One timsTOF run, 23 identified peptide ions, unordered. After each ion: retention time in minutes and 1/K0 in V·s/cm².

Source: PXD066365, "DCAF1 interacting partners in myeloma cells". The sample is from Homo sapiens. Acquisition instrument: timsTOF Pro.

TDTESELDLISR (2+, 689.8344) RT 72.6 min; 1/K0 = 0.954
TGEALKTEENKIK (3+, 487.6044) RT 33.4 min; 1/K0 = 0.783
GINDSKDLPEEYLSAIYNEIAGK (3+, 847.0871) RT 112.1 min; 1/K0 = 0.952
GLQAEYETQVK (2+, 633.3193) RT 48.2 min; 1/K0 = 0.916
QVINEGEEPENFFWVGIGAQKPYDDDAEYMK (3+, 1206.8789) RT 102.5 min; 1/K0 = 1.133
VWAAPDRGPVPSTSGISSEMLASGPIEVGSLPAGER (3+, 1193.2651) RT 97.8 min; 1/K0 = 1.126
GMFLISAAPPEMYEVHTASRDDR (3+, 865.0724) RT 89.1 min; 1/K0 = 0.975
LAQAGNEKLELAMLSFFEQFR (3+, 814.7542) RT 113.5 min; 1/K0 = 1.056
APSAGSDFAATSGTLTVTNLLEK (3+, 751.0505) RT 96.9 min; 1/K0 = 1.031
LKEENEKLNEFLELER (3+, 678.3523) RT 75.9 min; 1/K0 = 0.904
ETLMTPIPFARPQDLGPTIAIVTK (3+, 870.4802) RT 104.3 min; 1/K0 = 0.985
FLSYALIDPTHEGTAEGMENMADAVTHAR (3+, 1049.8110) RT 98.4 min; 1/K0 = 1.268
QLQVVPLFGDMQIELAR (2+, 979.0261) RT 109.3 min; 1/K0 = 1.182
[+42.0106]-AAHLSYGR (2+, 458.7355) RT 41.6 min; 1/K0 = 0.791
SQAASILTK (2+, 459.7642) RT 38.2 min; 1/K0 = 0.788
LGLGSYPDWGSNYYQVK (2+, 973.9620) RT 92.8 min; 1/K0 = 1.127
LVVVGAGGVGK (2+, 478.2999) RT 49.8 min; 1/K0 = 0.806
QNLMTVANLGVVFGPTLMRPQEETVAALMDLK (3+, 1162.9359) RT 115.3 min; 1/K0 = 1.195
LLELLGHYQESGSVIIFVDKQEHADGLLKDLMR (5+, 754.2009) RT 128.3 min; 1/K0 = 0.980
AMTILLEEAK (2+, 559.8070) RT 72.7 min; 1/K0 = 0.893
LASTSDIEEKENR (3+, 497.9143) RT 36.0 min; 1/K0 = 0.790
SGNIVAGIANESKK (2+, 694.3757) RT 44.1 min; 1/K0 = 1.003
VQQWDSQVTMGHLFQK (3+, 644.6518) RT 81.3 min; 1/K0 = 0.881